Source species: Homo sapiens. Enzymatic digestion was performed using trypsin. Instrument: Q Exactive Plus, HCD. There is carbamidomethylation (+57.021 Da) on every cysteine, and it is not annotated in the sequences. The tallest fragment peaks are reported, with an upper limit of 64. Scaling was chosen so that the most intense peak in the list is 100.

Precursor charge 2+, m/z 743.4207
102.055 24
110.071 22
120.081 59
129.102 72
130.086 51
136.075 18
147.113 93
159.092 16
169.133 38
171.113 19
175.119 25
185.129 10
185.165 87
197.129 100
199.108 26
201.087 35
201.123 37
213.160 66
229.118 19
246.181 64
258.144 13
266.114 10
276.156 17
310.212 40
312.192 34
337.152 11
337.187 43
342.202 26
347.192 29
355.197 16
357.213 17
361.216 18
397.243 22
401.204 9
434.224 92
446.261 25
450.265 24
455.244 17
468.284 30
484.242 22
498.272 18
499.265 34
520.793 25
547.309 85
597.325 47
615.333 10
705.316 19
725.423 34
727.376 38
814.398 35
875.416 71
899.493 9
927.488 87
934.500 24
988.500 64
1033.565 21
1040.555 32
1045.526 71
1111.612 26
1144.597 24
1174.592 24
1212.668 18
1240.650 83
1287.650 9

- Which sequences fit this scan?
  {"RNLDLDSIIAEVK": "99%"}

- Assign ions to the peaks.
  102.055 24 imm(E)
110.071 22 ?
120.081 59 ?
129.102 72 y1-H2O
130.086 51 y1-NH3
136.075 18 ?
147.113 93 y1
159.092 16 ?
169.133 38 ?
171.113 19 ?
175.119 25 ?
185.129 10 ?
185.165 87 ?
197.129 100 ?
199.108 26 ?
201.087 35 ?
201.123 37 ?
213.160 66 ?
229.118 19 ?
246.181 64 y2
258.144 13 ?
266.114 10 ?
276.156 17 ?
310.212 40 ?
312.192 34 ?
337.152 11 ?
337.187 43 ?
342.202 26 int(LDL)
347.192 29 ?
355.197 16 ?
357.213 17 y3-H2O
361.216 18 ?
397.243 22 ?
401.204 9 ?
434.224 92 ?
446.261 25 y4
450.265 24 ?
455.244 17 b8-H2O 2+
468.284 30 ?
484.242 22 ?
498.272 18 ?
499.265 34 b4
520.793 25 b9 2+
547.309 85 b10-H2O 2+
597.325 47 ?
615.333 10 ?
705.316 19 ?
725.423 34 ?
727.376 38 b6
814.398 35 b7
875.416 71 ?
899.493 9 a8
927.488 87 b8
934.500 24 ?
988.500 64 ?
1033.565 21 ?
1040.555 32 b9
1045.526 71 ?
1111.612 26 b10
1144.597 24 ?
1174.592 24 ?
1212.668 18 ?
1240.650 83 b11
1287.650 9 ?

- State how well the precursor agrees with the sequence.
  The theoretical value, m/z 743.4172, yields a relative error of +4.7 ppm.